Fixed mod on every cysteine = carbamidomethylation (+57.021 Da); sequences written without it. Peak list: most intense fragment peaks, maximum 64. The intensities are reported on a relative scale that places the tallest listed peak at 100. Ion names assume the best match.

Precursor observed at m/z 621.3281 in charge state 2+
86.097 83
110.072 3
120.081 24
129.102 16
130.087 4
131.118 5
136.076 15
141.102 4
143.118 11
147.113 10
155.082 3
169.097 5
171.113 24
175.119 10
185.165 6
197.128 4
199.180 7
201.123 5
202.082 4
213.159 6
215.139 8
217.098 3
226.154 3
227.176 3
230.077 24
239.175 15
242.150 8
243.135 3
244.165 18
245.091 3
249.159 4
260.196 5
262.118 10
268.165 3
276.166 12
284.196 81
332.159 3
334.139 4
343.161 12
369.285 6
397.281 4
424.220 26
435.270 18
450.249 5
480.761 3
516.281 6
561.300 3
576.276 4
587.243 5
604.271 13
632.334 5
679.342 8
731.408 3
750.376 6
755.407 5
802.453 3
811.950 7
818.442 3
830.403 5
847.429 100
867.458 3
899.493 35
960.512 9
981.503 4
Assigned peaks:
imm L/I 86.097
y1 175.119
a2 202.082
b2 230.077
int. GIA 242.150
int. IPG 268.165
y2 276.166
b3 343.161
y9++ 450.249
y5 561.300
y6 632.334
y9 899.493
Hits: {"NDIPGIAGIDTR": 0.99}
PTMs: none
Molecular formula: C52H88N16O19
Backbone bonds with an ion: 6 of 11
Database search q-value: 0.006
Order taken from the database: N1-D2, P4-I6, G8-D10

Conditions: Peptides were produced with trypsin as the protease.